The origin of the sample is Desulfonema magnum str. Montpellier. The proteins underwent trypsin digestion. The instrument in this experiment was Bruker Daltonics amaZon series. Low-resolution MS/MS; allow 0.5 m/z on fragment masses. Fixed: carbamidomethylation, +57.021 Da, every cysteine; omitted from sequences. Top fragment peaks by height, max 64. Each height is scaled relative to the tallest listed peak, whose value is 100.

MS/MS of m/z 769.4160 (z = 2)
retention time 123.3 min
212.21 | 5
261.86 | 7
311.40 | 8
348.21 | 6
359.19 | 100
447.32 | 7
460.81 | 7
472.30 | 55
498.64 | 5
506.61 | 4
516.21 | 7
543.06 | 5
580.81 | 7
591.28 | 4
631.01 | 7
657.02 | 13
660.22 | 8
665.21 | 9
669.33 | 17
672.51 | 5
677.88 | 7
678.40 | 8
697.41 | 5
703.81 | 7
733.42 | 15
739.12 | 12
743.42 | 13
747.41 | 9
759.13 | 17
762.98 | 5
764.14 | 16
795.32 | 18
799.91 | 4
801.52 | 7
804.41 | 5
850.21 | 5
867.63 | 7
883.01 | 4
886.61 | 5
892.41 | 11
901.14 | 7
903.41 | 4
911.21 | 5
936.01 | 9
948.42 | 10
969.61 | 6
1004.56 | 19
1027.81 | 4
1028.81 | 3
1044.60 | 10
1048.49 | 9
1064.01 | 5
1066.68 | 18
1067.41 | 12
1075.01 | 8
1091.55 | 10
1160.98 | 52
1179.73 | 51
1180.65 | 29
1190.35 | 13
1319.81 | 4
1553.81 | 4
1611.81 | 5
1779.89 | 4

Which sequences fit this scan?
SIFVSGGFAEALPDK
Estimated confidence: 99%

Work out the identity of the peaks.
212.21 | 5 [?]
261.86 | 7 [?]
311.40 | 8 [?]
348.21 | 6 [b3]
359.19 | 100 [y3]
447.32 | 7 [b4]
460.81 | 7 [?]
472.30 | 55 [y4]
498.64 | 5 [?]
506.61 | 4 [?]
516.21 | 7 [b5-H2O]
543.06 | 5 [?]
580.81 | 7 [?]
591.28 | 4 [b6]
631.01 | 7 [?]
657.02 | 13 [?]
660.22 | 8 [?]
665.21 | 9 [?]
669.33 | 17 [y13++]
672.51 | 5 [y6]
677.88 | 7 [?]
678.40 | 8 [?]
697.41 | 5 [?]
703.81 | 7 [?]
733.42 | 15 [?]
739.12 | 12 [?]
743.42 | 13 [y7]
747.41 | 9 [?]
759.13 | 17 [?]
762.98 | 5 [?]
764.14 | 16 [?]
795.32 | 18 [b8]
799.91 | 4 [?]
801.52 | 7 [?]
804.41 | 5 [?]
850.21 | 5 [?]
867.63 | 7 [?]
883.01 | 4 [?]
886.61 | 5 [?]
892.41 | 11 [?]
901.14 | 7 [?]
903.41 | 4 [?]
911.21 | 5 [?]
936.01 | 9 [?]
948.42 | 10 [?]
969.61 | 6 [?]
1004.56 | 19 [y10]
1027.81 | 4 [?]
1028.81 | 3 [?]
1044.60 | 10 [?]
1048.49 | 9 [b11-H2O]
1064.01 | 5 [?]
1066.68 | 18 [b11]
1067.41 | 12 [?]
1075.01 | 8 [?]
1091.55 | 10 [y11]
1160.98 | 52 [?]
1179.73 | 51 [b12]
1180.65 | 29 [b12 iso1]
1190.35 | 13 [?]
1319.81 | 4 [y13-H2O]
1553.81 | 4 [?]
1611.81 | 5 [?]
1779.89 | 4 [?]

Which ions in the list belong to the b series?
b3, b4, b6, b8, b11 and b12.

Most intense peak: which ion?
m/z 359.19 corresponds to y3, i.e. the last 3 residues (PDK), charge 1+.

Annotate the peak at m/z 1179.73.
You are looking at b12 at m/z 1179.73, which corresponds to the first 12 residues (SIFVSGGFAEAL), charge 1+.

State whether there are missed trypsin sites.
No missed sites.